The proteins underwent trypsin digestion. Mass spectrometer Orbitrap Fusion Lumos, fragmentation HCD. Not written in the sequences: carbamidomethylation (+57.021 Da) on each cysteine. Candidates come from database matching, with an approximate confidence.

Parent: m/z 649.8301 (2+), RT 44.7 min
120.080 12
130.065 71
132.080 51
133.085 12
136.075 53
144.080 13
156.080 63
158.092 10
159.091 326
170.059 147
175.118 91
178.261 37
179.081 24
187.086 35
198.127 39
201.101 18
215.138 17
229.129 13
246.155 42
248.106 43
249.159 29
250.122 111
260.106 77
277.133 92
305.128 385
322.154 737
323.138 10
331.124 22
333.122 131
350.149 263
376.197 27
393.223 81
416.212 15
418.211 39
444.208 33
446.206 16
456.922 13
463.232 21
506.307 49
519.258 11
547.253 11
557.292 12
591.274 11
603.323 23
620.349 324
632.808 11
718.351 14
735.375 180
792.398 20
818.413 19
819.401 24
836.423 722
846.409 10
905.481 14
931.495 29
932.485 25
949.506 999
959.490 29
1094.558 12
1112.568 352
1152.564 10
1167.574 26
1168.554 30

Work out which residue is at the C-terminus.
It is arginine (R).

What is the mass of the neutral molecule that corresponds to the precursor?
1297.646 Da = 2 × (m/z − 1.00728).

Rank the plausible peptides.
WYITDNLFAR [confident]

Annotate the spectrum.
Imm-F at 120.080, Imm-Y at 136.075, y(1)-NH3 at 158.092, Imm-W at 159.091, y(1) at 175.118, int. IT at 215.138, y(2)-NH3 at 229.129, y(2) at 246.155, a(2) at 322.154, int. TDN at 331.124, b(2) at 350.149, y(3)-NH3 at 376.197, y(3) at 393.223, int. ITDN at 444.208, b(3) at 463.232, y(4) at 506.307, y(5)-NH3 at 603.323, y(5) at 620.349, y(6)-NH3 at 718.351, y(6) at 735.375, y(7)-H2O at 818.413, y(7)-NH3 at 819.401, y(7) at 836.423, y(8)-H2O at 931.495, y(8)-NH3 at 932.485, y(8) at 949.506, y(9)-H2O at 1094.558, y(9) at 1112.568

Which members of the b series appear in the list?
b2 and b3.

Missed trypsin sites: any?
Missed sites: 0.

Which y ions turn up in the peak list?
y1, y2, y3, y4, y5, y6, y7, y8 and y9.